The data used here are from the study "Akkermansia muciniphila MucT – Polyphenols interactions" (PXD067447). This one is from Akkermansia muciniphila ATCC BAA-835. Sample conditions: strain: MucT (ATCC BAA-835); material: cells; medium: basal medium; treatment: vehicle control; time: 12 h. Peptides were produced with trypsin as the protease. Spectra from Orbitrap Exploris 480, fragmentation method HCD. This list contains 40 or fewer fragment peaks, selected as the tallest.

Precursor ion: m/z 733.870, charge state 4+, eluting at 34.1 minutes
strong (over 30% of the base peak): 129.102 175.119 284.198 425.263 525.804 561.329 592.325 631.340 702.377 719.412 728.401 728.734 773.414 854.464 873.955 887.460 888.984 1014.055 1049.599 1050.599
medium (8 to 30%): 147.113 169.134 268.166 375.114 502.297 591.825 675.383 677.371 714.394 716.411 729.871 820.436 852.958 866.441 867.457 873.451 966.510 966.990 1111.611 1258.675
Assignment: SGDDVMKAMQDALKNKEALNAAEANVAK
Match confidence: probable, 90%
Chemical formula: C121H206N36O44S2 | Share of listed intensity explained: 23% | Bond coverage: 8 of 27 | From protein: Thioredoxin domain (Amuc_0147, B2ULU7) | Position in protein: 129-156 | Neutral mass: 2931.451 Da | Order taken from the database: S1-D4, M6-L19, A24-A27
Marked peaks: 147.113 = y1, 502.297 = y5, 631.340 = y6, 702.377 = y7, 773.414 = y8, 887.460 = y9, 820.436 = y23+++, 375.114 = b4, 129.102 = y1-H2O